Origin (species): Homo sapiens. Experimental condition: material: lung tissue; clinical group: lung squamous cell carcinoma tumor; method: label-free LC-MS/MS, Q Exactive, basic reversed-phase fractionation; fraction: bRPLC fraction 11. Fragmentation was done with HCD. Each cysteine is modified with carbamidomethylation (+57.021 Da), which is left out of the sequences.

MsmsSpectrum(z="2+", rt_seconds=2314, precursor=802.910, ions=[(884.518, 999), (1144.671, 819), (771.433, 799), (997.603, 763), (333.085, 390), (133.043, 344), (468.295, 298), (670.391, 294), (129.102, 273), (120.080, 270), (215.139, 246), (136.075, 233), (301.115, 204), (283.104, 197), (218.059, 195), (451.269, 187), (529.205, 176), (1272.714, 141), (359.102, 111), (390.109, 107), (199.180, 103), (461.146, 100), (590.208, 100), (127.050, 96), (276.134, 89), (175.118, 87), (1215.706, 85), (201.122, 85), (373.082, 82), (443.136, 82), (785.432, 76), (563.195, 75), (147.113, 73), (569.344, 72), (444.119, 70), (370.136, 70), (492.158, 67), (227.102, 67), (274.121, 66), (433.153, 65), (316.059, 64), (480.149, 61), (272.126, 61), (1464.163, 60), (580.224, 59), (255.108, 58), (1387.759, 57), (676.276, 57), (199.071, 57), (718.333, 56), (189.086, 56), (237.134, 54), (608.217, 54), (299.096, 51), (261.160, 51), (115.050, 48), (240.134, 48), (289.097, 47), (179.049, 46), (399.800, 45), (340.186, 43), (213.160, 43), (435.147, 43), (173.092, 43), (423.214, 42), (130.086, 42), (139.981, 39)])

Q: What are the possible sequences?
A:
1. CGDGAFLLTTTPRPV (prob. 0.99)

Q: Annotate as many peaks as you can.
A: 120.08: imm(F), 133.04: a1, 215.14: y2, 218.06: b2, 261.16: internal FL, 276.13: internal GAF, 301.12: internal GDGA, 333.09: b3, 390.11: b4, 443.14: b5-H2O, 451.27: y4-NH3, 461.15: b5, 468.30: y4, 569.34: y5, 590.21: b6-H2O, 608.22: b6, 670.39: y6, 771.43: y7, 884.52: y8, 997.60: y9, 1144.67: y10, 1215.71: y11, 1272.71: y12, 1387.76: y13

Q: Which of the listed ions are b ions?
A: b2, b3, b4, b5 and b6.

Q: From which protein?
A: Paraspeckle component 1 (PSPC1, Q8WXF1), residues 216 to 230.

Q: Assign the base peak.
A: m/z 884.518 = y8; the last 8 residues (LTTTPRPV), charge 1+.

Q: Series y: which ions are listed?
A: y2, y4, y5, y6, y7, y8, y9, y10, y11, y12 and y13.